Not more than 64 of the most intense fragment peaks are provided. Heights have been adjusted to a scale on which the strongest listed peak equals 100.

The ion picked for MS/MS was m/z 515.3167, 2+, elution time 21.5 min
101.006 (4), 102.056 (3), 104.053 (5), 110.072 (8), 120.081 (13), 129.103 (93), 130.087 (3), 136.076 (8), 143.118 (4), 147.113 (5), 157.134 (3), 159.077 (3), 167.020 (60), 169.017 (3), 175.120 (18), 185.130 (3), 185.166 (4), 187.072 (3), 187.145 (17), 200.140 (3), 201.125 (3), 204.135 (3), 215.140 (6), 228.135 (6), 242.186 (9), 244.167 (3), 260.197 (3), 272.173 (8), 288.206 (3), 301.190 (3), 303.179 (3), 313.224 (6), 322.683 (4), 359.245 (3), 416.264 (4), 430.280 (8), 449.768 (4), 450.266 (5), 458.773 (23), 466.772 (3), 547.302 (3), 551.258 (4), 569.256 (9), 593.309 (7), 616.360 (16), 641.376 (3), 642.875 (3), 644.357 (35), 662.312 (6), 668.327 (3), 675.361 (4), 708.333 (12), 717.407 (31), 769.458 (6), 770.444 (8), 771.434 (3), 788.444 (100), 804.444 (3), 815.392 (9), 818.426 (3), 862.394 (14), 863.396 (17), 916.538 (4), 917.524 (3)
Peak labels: 175.120: y1, 288.206: y2, 359.245: y3, 430.280: y4, 616.360: y5, 717.407: y6, 788.444: y7, 916.538: y8, 458.773: y8^2, 242.186: b2, 313.224: b3, 770.444: y7-H2O, 449.768: y8-H2O^2, 450.266: y8-NH3^2, 301.190: internal KAT
Peptide candidates:
- LKATWAALR, probability 99%
Modifications: none
Molecular formula: C48H80N14O11
Backbone bonds with an ion: 8 of 8
Organism: Nitratidesulfovibrio vulgaris
Order not shown by the fragments: none

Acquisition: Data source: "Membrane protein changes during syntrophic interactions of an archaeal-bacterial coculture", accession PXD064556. Species listed for the study: Nitratidesulfovibrio vulgaris str. Hildenborough and Methanococcus maripaludis S2. The sample: material: whole cells; medium: CCMA medium, anaerobic, 37 °C; time: stationary phase. The protein sample was treated with trypsin for digestion. MS instrument: Orbitrap Exploris 480 | fragmentation: HCD.